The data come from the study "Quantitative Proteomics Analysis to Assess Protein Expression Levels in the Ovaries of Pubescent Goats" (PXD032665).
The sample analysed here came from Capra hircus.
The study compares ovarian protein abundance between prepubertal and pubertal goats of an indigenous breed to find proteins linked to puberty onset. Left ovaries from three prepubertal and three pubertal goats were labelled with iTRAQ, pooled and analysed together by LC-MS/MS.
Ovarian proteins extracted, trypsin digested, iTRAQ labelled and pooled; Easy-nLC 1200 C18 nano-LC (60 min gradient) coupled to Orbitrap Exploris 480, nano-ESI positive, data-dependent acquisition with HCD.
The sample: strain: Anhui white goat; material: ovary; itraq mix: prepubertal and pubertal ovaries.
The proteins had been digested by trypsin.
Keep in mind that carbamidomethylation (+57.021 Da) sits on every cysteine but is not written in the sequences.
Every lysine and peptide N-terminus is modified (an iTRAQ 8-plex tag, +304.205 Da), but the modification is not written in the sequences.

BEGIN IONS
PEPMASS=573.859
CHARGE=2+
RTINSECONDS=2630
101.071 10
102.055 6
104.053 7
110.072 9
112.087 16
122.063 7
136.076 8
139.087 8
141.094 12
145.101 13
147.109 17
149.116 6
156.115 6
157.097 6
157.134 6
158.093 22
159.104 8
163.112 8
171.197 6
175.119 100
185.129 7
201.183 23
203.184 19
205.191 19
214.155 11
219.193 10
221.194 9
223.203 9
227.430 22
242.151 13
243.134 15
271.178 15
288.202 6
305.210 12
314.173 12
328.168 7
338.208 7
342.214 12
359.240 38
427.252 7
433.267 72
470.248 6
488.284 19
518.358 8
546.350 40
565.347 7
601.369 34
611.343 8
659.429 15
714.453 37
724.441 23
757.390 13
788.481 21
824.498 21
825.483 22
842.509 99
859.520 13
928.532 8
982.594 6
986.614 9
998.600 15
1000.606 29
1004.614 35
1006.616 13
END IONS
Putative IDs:
  QILEALR (0.95)
PTMs: only the fixed ones; Molecular formula: C44[13C]7H91N14[15N]O14; Calculated monoisotopic mass: 1145.7075 Da; Matched intensity: 48%; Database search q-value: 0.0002; Residues the ladder does not order: none
Fragment assignments: y1 at 175.119 | y2 at 288.202 | y3 at 359.240 | y4 at 488.284 | y5 at 601.369 | y6 at 714.453 | b1 at 433.267 | b2 at 546.350 | b3 at 659.429 | b4 at 788.481 | b5 at 859.520 | y1-NH3 at 158.093 | y2-NH3 at 271.178 | y3-NH3 at 342.214 | a2 at 518.358 | parent-NH3++ at 565.347 | internal-AL-CO at 157.134 | internal-AL at 185.129 | internal-LE at 243.134 | internal-LEA at 314.173 | internal-ILEA at 427.252 | imm(Q) at 101.071 | imm(E) at 102.055 | imm(R-NH3) at 112.087